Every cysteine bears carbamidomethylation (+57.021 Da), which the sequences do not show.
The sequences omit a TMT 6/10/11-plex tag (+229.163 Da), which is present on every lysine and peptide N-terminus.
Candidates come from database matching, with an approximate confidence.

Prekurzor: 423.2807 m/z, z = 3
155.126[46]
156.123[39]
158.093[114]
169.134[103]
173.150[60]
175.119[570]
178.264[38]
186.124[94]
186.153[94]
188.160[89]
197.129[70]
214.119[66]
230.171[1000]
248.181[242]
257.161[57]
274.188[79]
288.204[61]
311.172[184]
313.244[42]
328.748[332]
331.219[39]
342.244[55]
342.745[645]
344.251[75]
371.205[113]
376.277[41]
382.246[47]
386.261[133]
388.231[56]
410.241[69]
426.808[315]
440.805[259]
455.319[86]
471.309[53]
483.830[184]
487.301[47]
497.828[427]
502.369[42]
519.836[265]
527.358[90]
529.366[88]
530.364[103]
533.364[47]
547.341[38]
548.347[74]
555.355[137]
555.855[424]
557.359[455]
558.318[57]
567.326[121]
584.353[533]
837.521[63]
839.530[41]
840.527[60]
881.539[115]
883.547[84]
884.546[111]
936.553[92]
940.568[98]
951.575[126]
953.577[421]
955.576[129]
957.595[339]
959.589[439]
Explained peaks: {"y1": 175.12, "y2": 274.19, "y3": 388.23, "y4": 487.30, "y5": 584.35, "y6++": 471.31, "b2++": 342.75, "b4++": 440.81, "b5++": 497.83, "y1-NH3": 158.09, "y2-NH3": 257.16, "y3-NH3": 371.21, "y5-NH3": 567.33, "internal PVN": 311.17, "internal PVNV": 410.24, "tag ion": 230.17}
Peptide call: PKPVNVR
ID confidence: 0.99
Elemental formula: C52[13C]8H104N14[15N]2O13
Calculated mass: 1266.8178 Da
Mass error: +2.0 ppm
Share of listed intensity explained: 41%
Cleavages seen: 6 of 6
Precursor neutral mass: 1266.820 Da

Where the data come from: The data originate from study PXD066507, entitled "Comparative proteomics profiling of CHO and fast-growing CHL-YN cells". Derived from Cricetulus griseus. RIPA lysis, DTT/iodoacetamide, SP3 cleanup, on-bead trypsin digestion, TMT10plex labelling, pooling, basic reversed-phase fractionation into 24 fractions; nanoLC C18 90 min gradient, Orbitrap Fusion Lumos, data-dependent top-15 HCD MS2. Enzymatic digestion was performed using trypsin. Run on Orbitrap Fusion Lumos, fragmented with HCD.